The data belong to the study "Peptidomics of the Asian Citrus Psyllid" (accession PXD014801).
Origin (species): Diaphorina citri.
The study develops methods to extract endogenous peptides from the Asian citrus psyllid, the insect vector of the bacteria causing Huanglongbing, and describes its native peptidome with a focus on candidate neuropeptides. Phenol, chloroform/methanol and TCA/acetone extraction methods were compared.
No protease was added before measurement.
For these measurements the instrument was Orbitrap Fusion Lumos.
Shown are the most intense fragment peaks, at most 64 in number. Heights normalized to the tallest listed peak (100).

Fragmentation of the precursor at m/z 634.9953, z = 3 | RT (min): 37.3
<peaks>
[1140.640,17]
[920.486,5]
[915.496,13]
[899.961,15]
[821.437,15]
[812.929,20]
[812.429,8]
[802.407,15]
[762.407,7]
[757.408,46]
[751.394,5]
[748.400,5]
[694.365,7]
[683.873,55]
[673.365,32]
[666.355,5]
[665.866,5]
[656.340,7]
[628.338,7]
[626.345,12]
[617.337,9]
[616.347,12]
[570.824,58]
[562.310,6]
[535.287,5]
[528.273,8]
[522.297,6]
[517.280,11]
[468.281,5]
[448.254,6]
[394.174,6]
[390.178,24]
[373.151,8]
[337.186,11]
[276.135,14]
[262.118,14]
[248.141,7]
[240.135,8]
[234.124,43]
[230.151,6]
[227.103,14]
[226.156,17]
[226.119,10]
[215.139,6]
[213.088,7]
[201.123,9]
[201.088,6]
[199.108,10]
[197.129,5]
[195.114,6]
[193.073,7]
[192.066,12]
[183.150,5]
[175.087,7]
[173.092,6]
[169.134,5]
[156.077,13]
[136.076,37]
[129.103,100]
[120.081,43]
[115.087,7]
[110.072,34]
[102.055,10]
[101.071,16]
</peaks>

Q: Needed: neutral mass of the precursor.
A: Using (m/z − 1.00728) × 3, the mass is 1901.964 Da.

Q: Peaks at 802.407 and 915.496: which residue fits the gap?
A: The two peaks differ by 113.089; this matches leucine or isoleucine (L/I), residue mass 113.084.

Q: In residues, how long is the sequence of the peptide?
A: Its length is 16 residues.

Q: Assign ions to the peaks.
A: immonium Q 101.071 | immonium E 102.055 | immonium F 120.081 | internal PE-CO 199.108 | internal PQ 226.119 | internal PK 226.156 | internal PE 227.103 | a2 234.124 | internal FQ-CO 248.141 | b2 262.118 | internal FQ 276.135 | y6^2 337.186 | b3-NH3 373.151 | b3 390.178 | y4 448.254 | internal EPKI 468.281 | y9^2 522.297 | y10-NH3^2 562.310 | y10^2 570.824 | y11-H2O^2 626.345 | y6-NH3 656.340 | y6 673.365 | y12^2 683.873 | y13-H2O^2 748.400 | y13^2 757.408 | y7 802.407 | y14-H2O^2 812.429 | y14-NH3^2 812.929 | y14^2 821.437 | y8 915.496 | y10 1140.640

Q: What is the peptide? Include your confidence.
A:
* NFQFPEPKIEPQVSRS (99%)

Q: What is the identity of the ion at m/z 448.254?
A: The signal at m/z 448.254 corresponds to y4, namely the last 4 residues (VSRS), charge 1+.